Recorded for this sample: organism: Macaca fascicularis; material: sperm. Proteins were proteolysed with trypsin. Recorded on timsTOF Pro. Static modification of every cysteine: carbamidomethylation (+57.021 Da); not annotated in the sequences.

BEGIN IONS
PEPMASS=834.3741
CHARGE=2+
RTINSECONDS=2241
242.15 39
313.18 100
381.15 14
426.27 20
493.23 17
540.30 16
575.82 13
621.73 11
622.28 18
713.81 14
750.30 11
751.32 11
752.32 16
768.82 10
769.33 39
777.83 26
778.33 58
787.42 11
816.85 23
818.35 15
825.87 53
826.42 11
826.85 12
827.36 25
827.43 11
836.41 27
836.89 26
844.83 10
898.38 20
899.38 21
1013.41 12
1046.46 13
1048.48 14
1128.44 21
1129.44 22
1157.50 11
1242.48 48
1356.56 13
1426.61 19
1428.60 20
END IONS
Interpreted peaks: b3 313.18, prec-NH3 2+ 825.87, y10 1242.48, y13-NH3 2+ 769.33, b2 242.15, y13 2+ 777.83, y9 1128.44, y7 isotope 899.38, y7 898.38, b4 426.27, y12 1426.61, y5 622.28, y4 493.23, b5 540.30, y12 2+ 713.81, b9 1046.46, y8 1013.41, b10-H2O 1157.50, y6 751.32, y10 2+ 621.73, y13-H2O 2+ 768.82
Ranked matches: {"LQALNDDFEEMNTK": 0.99}
Formula: C70H110N18O27S
Calculated mass: 1666.7509 Da
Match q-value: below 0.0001
Precursor neutral mass: 1666.734 Da
Residues whose order the peaks leave open: M11-K14